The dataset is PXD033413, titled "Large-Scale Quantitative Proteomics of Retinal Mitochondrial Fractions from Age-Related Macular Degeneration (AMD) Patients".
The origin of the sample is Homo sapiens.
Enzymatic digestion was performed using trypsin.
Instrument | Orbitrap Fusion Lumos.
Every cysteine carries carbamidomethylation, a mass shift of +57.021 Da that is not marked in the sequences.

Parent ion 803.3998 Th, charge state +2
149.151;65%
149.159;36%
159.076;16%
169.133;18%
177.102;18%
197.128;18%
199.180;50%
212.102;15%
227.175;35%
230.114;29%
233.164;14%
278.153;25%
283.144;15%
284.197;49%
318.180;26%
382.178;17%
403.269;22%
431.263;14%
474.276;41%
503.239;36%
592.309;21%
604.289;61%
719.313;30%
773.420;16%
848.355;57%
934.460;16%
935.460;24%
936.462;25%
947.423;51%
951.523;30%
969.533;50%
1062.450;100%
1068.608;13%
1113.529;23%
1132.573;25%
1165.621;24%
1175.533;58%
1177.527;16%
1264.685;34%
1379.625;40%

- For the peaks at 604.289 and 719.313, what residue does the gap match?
  Delta = 115.024; match: asparagine (N) with deamidation (residue mass 115.027).

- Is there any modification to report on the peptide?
  Yes. To report: deamidation on N9.

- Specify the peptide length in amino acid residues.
  Residues: 14.

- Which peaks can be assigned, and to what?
  y4 503.239 | y5 +T 604.289 | y6 +N(deam) 719.313 | y7 +E 848.355 | y8 +V 947.423 | y9 +D 1062.450 | y10 +L 1175.533 | y12 +GF 1379.625 | b2 +LL 227.175 | b3 +G 284.197 | b4 +F 431.263 | a2 199.180 | a4 403.269 | internal LGF 318.180

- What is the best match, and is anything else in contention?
  LLGFLDVEN(deam)TPCAR
Confidence: 0.99

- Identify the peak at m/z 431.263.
  The ion b4 gives the peak at m/z 431.263; it corresponds to the first 4 residues (LLGF), charge 1+.

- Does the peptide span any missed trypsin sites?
  No.

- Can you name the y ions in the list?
  y4, y5, y6, y7, y8, y9, y10 and y12.